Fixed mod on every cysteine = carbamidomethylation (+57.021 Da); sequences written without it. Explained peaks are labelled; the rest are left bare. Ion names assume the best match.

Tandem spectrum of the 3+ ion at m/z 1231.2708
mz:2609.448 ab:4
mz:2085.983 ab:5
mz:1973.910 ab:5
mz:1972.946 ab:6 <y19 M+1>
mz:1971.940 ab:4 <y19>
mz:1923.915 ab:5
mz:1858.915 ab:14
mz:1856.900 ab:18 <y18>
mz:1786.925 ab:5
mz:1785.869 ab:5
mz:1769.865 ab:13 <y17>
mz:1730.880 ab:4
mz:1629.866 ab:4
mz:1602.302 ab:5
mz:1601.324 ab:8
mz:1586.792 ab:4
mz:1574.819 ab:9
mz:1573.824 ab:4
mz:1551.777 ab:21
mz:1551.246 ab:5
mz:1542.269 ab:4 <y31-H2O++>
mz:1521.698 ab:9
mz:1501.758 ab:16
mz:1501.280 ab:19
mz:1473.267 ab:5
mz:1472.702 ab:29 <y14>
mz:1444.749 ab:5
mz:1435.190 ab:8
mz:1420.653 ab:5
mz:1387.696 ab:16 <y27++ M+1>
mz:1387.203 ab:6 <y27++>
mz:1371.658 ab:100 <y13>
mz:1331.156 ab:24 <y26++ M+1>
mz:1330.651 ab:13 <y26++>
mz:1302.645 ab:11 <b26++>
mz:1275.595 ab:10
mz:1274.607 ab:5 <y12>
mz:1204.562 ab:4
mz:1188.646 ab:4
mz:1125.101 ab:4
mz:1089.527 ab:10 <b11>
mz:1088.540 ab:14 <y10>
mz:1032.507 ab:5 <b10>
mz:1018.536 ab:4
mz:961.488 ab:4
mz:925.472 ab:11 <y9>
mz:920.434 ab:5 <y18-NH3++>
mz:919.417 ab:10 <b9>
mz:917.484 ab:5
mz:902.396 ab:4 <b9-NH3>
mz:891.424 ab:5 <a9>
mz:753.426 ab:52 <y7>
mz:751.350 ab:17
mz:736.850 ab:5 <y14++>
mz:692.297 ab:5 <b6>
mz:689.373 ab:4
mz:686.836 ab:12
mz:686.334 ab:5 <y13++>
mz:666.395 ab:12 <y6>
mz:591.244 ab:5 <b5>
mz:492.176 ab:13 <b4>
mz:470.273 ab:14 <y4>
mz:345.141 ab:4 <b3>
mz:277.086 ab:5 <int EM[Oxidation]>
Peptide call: SQEM[Oxidation]VTGGILGPGNHLLDSPSLTPGEYGDSPVPTPR
Conf.: secure
Also possible: none
Molecular formula: C159H251N43O56S; Share of listed intensity explained: 64%; Protein: Chromodomain-helicase-DNA-binding protein 8 (CHD8, Q9HCK8); Position in protein: 2182-2217; Measured neutral mass: 3690.791 Da

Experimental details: The sample is from Homo sapiens. Conditions of this sample: strain: U2OS; treatment: hydroxyurea; time: 2 h; extract: His10-SUMO-2 conjugate purification (denaturing). Proteolysis: trypsin. The spectra were recorded with HCD fragmentation.